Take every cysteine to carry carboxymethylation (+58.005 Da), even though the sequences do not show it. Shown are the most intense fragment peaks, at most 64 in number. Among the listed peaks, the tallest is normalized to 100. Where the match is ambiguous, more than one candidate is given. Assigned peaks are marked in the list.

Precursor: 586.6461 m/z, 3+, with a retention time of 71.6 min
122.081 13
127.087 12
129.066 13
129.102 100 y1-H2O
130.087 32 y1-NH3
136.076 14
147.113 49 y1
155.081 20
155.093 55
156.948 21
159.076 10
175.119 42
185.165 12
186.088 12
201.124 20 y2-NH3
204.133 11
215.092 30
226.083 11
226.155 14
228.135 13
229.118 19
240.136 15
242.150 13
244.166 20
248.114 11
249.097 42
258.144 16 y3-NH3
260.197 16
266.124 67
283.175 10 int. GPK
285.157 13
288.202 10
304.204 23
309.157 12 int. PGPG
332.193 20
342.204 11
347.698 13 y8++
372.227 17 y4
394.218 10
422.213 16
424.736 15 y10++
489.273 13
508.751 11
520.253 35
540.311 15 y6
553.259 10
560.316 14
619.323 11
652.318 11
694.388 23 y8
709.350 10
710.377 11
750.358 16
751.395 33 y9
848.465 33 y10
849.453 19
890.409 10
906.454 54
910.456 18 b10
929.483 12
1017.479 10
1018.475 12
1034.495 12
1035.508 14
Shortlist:
1. EAGPKPSGSVPGPGPAPGAK (0.90)
Chemical formula: C77H124N22O25; Monoisotopic mass: 1756.9108 Da; Precursor mass error: +3.2 ppm; Cleavages seen: 6 of 19; Source protein: Bassoon presynaptic cytomatrix protein (BSN, F6T4B8); Protein positions: 396-415; Organism: Callithrix jacchus; Residues whose order the peaks leave open: E1-V10, P13-G14, P15-A16, P17-A19

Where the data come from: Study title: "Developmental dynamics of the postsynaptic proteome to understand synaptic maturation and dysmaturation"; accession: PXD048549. Species in the dataset: Callithrix jacchus and Mus musculus. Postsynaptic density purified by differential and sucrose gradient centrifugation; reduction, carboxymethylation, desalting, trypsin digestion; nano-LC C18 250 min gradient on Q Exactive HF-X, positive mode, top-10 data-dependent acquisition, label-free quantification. Conditions of this sample: health: normal; time: adult; extract: postsynaptic density fraction. Digestion of the proteins employed trypsin. The peptide ions were fragmented by HCD; the mass spectrometer was Q Exactive HF-X.